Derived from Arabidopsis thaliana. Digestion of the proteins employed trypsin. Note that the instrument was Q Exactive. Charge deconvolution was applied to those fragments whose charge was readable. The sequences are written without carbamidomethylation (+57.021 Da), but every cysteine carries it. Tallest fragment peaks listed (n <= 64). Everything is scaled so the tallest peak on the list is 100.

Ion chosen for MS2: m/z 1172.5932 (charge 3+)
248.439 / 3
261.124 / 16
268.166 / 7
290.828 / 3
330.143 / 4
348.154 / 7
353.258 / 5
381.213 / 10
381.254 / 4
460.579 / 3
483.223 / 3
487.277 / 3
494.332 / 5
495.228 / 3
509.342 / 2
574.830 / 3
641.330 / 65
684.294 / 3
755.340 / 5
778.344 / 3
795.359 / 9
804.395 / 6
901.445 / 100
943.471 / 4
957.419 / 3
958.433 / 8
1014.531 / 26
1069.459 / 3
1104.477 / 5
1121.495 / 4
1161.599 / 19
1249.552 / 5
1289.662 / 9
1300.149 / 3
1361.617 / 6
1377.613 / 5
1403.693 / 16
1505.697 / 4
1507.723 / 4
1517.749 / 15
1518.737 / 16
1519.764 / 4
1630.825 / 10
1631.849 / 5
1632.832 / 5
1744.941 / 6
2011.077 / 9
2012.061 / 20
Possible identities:
- YPSYGLNYYQQKPVALINNQFLPYPYYAK 99%
Modified residues: none
Elemental formula: C171H239N37O44
Precursor mass error: -0.7 ppm
Explained intensity: 79%
Backbone bonds with an ion: 18 of 28
Peak assignments:
ion	m/z
y7	901.445
y5	641.330
y8	1014.531
y9	1161.599
b2	261.124
y11	1403.693
y12	1517.749
y13	1630.825
y3	381.213
b7	795.359
y10	1289.662
y17	2011.077
b8	958.433
internal-PVA	268.166
b3	348.154
y6	804.395
internal-PVALI	494.332
internal-PYPYYA	755.340
b11	1377.613
b10	1249.552
b9-17	1104.477
b3-18	330.143
b9	1121.495
b12	1505.697
b16^2+	943.471
internal-PYYA	495.228
b7-17	778.344